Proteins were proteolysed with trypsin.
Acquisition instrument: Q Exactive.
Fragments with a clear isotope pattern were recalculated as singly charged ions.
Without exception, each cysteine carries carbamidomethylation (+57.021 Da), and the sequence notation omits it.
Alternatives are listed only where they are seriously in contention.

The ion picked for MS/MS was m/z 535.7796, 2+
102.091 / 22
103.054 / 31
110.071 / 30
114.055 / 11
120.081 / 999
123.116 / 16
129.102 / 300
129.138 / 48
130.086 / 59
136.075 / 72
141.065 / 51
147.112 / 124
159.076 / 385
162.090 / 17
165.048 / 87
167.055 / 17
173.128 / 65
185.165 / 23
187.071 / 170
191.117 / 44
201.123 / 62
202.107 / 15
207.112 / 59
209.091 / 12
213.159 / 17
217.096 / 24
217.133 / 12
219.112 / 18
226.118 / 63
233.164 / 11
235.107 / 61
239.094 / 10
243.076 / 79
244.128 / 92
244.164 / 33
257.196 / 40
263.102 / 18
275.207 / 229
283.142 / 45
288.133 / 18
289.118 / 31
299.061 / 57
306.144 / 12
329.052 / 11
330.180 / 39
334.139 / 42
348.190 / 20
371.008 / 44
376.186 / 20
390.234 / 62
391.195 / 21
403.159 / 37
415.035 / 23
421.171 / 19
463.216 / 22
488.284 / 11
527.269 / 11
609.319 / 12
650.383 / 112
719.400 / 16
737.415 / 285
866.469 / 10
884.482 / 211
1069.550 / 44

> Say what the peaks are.
147.112 is y1 +K | 275.207 is y2 +K | 390.234 is y3 +D | 650.383 is y5 +LF | 737.415 is y6 +S | 884.482 is y7 +F | 187.071 is b2 +DA | 334.139 is b3 +F | 421.171 is b4 +S | 129.102 is y1-H2O | 130.086 is y1-NH3 | 257.196 is y2-H2O | 719.400 is y6-H2O | 866.469 is y7-H2O | 403.159 is b4-H2O | 159.076 is a2 | 306.144 is a3 | 527.269 is parent-NH3^2+ | 173.128 is internal SL-CO | 191.117 is internal AF-CO | 201.123 is internal SL | 207.112 is internal FS-CO | 217.096 is internal FS-H2O | 219.112 is internal AF | 235.107 is internal FS | 244.128 is internal DK | 263.102 is internal FD | 330.180 is internal FSL-H2O | 348.190 is internal FSL | 376.186 is internal LFD | 391.195 is internal FDK | 463.216 is internal SLFD | 120.081 is Imm-F

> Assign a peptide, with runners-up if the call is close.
{"DAFSLFDKK": "very high, 99%"}

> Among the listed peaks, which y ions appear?
y1, y2, y3, y5, y6 and y7.

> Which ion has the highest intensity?
The peak at m/z 120.081 belongs to Imm-F, i.e. the immonium ion of phenylalanine.